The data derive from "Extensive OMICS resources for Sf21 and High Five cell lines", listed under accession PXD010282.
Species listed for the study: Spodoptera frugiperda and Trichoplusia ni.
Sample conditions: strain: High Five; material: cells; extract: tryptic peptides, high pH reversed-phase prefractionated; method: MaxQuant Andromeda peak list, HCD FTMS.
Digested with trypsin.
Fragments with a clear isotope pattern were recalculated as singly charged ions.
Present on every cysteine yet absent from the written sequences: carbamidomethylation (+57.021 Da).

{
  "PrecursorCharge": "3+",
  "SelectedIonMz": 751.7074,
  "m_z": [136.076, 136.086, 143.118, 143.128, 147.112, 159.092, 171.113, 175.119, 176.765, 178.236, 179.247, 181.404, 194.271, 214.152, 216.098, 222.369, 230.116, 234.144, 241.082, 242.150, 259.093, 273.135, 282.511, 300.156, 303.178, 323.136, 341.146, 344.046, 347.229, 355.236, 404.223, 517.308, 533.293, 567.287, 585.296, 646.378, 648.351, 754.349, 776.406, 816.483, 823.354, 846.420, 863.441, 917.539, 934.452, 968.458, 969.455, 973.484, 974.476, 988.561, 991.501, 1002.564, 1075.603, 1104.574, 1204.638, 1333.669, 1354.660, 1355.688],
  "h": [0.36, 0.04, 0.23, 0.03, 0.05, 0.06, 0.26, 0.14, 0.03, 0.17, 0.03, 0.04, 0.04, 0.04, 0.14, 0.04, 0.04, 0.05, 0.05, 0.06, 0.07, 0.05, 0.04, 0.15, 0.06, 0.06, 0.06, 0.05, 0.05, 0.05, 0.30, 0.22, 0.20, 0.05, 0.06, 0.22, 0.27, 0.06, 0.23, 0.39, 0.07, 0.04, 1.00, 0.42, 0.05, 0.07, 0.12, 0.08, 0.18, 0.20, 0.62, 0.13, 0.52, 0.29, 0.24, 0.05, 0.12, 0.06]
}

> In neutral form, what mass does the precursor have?
Applying (m/z − 1.00728) × 3 yields 2252.100 Da.

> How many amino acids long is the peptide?
Its length is 18 residues.

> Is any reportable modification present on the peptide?
The answer is no.

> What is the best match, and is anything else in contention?
QTQINWQSYLQSQMITQR
Est. probability: 99%
Alternative assignments: n/a

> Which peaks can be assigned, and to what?
| m/z | ion |
|---|---|
| 136.076 | imm(Y) |
| 159.092 | imm(W) |
| 175.119 | y1 |
| 216.098 | internal-QS |
| 230.116 | b2 |
| 242.150 | internal-QI |
| 303.178 | y2 |
| 341.146 | b3-NH3 |
| 404.223 | y3 |
| 517.308 | y4 |
| 567.287 | b5-H2O |
| 585.296 | b5 |
| 648.351 | y5 |
| 754.349 | b6-NH3 |
| 776.406 | y6 |
| 846.420 | y7-NH3 |
| 863.441 | y7 |
| 968.458 | b8-H2O |
| 969.455 | b8-NH3 |
| 973.484 | y8-H2O |
| 974.476 | y8-NH3 |
| 991.501 | y8 |
| 1104.574 | y9 |
| 1354.660 | y11 |